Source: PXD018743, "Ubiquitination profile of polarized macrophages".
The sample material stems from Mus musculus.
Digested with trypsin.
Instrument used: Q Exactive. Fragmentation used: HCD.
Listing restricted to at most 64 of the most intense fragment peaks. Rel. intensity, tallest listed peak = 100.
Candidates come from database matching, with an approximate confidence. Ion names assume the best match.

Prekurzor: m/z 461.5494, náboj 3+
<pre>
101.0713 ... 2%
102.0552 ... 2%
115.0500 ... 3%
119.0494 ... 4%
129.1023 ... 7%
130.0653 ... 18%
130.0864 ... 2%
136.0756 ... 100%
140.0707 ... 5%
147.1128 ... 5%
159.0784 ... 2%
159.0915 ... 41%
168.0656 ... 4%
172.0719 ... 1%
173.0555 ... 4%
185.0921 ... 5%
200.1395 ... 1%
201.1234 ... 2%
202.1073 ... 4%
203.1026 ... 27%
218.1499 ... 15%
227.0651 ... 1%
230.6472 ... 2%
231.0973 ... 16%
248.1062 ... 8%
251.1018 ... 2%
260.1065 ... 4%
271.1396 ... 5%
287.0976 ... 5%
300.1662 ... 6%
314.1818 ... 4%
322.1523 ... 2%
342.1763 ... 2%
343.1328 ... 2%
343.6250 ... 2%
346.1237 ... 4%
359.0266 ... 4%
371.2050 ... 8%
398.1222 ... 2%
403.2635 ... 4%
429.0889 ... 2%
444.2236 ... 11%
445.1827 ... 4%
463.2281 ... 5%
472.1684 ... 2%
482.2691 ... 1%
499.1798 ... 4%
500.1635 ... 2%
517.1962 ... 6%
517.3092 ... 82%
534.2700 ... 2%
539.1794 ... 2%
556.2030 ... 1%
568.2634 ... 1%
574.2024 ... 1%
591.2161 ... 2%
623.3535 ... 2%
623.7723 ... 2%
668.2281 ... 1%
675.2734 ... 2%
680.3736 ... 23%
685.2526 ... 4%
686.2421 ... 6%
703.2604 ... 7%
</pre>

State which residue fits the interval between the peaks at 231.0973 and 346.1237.
They sit 115.0264 apart, and that matches aspartate (D) (residue mass 115.0269).

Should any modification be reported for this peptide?
Yes. On the peptide: a diglycine remnant of ubiquitin on K9.

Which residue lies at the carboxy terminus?
Residue: lysine (K).

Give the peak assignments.
147.1128 y1 | 218.1499 y2 | 230.6472 y3(2+) | 517.3092 y4 | 680.3736 y5 | 231.0973 b2 | 346.1237 b3 | 129.1023 y1-18 | 130.0864 y1-17 | 200.1395 y2-18 | 201.1234 y2-17 | 568.2634 y9-17(2+) | 499.1798 b5-18 | 500.1635 b5-17 | 685.2526 b6-18 | 686.2421 b6-17 | 203.1026 a2 | 172.0719 int(GN) | 173.0555 int(DG) | 287.0976 int(DGN) | 300.1662 int(GK(gg)) | 314.1818 int(K(gg)A) | 371.2050 int(GK(gg)A) | 463.2281 int(YGK(gg)) | 534.2700 int(YGK(gg)A) | 102.0552 immonium E | 136.0756 immonium Y | 159.0915 immonium W

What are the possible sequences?
TEDGNWYGK(gg)AK
Confidence: high
Other contenders: nothing close

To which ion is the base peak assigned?
m/z: 136.0756 | Ion: immonium Y | Description: the immonium ion of tyrosine

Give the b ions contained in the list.
b2 and b3.

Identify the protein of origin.
Schlafen family member 8 (Slfn8, B1ARD8), residues 677 to 687; it is shared, with other genes numbering 1.

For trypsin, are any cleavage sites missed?
No.